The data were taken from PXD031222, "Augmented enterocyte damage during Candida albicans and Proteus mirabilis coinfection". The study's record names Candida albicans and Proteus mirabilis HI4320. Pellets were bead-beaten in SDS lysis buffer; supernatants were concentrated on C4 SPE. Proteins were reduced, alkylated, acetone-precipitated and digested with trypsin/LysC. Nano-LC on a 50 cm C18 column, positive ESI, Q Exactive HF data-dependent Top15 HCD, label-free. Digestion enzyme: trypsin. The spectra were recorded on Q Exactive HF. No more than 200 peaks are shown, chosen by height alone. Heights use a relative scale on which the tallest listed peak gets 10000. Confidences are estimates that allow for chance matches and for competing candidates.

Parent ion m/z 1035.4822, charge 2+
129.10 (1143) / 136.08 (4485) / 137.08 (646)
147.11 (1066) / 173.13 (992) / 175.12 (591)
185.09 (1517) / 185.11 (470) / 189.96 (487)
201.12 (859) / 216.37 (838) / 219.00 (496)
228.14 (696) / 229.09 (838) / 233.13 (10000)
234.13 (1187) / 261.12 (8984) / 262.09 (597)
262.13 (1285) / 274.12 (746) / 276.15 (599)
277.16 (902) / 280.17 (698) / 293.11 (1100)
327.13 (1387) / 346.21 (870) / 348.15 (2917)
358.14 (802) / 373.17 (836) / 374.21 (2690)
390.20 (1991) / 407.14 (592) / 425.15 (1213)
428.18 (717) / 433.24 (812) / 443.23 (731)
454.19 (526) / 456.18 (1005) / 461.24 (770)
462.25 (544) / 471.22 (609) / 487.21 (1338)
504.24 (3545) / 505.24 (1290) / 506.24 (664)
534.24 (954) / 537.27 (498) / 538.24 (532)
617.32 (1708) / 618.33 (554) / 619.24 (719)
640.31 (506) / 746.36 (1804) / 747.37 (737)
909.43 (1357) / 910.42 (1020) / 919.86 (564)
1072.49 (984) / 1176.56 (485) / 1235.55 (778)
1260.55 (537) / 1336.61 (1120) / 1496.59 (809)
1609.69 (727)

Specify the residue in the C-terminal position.
K (lysine).

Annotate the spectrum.
147.11 (y1+ +K), 276.15 (y2+ +E), 390.20 (y3+ +N), 504.24 (y4+ +N), 617.32 (y5+ +I), 746.36 (y6+ +E), 909.43 (y7+ +Y), 1072.49 (y8+ +Y), 1235.55 (y9+ +Y), 1336.61 (y10+ +T), 1609.69 (y12+ +LC[Carbamidomethyl]), 201.12 (b2+ +IS), 461.24 (b4+ +PY), 129.10 (y1-H2O+), 373.17 (y3-NH3+), 487.21 (y4-NH3+), 280.17 (b3-H2O+), 443.23 (b4-H2O+), 173.13 (a2+), 433.24 (a4+), 348.15 (internal-SPY), 374.21 (internal-PYL), 407.14 (internal-C[Carbamidomethyl]TY-H2O), 425.15 (internal-C[Carbamidomethyl]TY), 428.18 (internal-TYY), 456.18 (internal-YYE), 534.24 (internal-PYLC[Carbamidomethyl]), 538.24 (internal-YLC[Carbamidomethyl]T), 619.24 (internal-YYYE), 136.08 (imm(Y)), 137.08 (imm(Y) 13C), 505.24 (y4+ 13C), 747.37 (y6+ 13C)

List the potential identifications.
1) ISPYLC[Carbamidomethyl]TYYYEINNEK, very strong, 99%